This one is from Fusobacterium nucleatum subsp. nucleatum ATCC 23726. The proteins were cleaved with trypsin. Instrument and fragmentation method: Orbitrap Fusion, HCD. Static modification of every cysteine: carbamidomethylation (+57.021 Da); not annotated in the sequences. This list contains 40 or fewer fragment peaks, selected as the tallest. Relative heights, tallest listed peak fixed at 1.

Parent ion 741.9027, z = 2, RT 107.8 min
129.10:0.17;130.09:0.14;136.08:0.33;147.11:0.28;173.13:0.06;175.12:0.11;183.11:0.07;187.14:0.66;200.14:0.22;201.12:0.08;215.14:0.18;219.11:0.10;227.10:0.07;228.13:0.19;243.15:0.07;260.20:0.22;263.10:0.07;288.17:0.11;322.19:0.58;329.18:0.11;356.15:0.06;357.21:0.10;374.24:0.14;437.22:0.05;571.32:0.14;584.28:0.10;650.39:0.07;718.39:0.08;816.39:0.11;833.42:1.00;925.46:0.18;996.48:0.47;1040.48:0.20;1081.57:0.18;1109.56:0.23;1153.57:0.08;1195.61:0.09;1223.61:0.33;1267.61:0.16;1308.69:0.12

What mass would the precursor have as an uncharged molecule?
It comes to 1481.791 Da, via (m/z − 1.00728) × 2.

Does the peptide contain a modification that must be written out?
No, none.

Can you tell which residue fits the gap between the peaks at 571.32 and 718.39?
The gap equals 147.07 and corresponds to phenylalanine (F), which has a residue mass of 147.07.

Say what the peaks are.
129.10 y1-H2O
130.09 y1-NH3
136.08 Y immonium
147.11 y1
200.14 LN-CO internal
228.13 LN internal
260.20 y2
263.10 FD internal
357.21 y3-NH3
374.24 y3
571.32 b5
650.39 y5
718.39 b6
816.39 b7-NH3
833.42 b7
996.48 b8
1081.57 a9
1109.56 b9
1195.61 a10
1223.61 b10
1308.69 y11-H2O

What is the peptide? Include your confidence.
RAETLFDYLNLK (very high)
Probably mixed in: TINLDNNIFDFR (2+), giving y1 175.12, b2 215.14, y2 322.19, b3 329.18, y3 437.22, y4 584.28, y7 925.46, y8 1040.48, y9 1153.57, y10 1267.61